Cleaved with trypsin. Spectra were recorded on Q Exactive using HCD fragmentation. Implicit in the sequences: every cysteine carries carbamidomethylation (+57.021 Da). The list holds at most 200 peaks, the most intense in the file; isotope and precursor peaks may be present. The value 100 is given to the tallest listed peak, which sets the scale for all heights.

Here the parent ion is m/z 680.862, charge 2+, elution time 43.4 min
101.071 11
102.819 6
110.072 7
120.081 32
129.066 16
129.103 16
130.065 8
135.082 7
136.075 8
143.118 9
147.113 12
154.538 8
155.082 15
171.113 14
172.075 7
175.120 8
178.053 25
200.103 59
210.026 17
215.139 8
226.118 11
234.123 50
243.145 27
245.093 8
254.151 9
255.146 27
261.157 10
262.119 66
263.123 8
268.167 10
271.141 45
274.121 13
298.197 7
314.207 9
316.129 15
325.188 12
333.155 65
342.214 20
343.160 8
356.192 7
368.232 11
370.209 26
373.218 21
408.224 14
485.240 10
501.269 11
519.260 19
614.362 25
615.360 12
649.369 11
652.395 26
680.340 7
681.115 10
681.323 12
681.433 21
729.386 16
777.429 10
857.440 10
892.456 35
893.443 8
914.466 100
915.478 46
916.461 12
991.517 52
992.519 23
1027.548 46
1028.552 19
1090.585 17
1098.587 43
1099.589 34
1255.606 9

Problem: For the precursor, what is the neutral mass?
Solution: 1359.709 Da, where the mass equals 2 times (m/z − 1.00728).

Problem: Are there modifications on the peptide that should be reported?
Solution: None to report.

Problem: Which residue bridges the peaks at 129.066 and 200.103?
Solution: The gap is 71.037, which matches alanine (A), residue mass 71.037.

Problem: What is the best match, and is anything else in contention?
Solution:
- AGAAVVDQIQFNK (prob. 99%)

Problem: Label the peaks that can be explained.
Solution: 101.071 [a2], 120.081 [imm. F], 129.066 [b2], 129.103 [y1-H2O], 147.113 [y1], 200.103 [b3], 243.145 [y2-H2O], 261.157 [y2], 271.141 [b4], 342.214 [a5], 343.160 [VDQ internal], 370.209 [b5], 408.224 [y3], 485.240 [DQIQ internal], 519.260 [y4-NH3], 649.369 [y5], 777.429 [y6], 892.456 [y7], 991.517 [y8], 992.519 [y8 13C], 1090.585 [y9]
Probable second peptide in the scan: NFAIGQDIQPTR [z=2] - 175.120 [y1], 262.119 [b2], 333.155 [b3], 373.218 [y3], 614.362 [y5], 729.386 [y6], 914.466 [y8], 1027.548 [y9], 1098.587 [y10]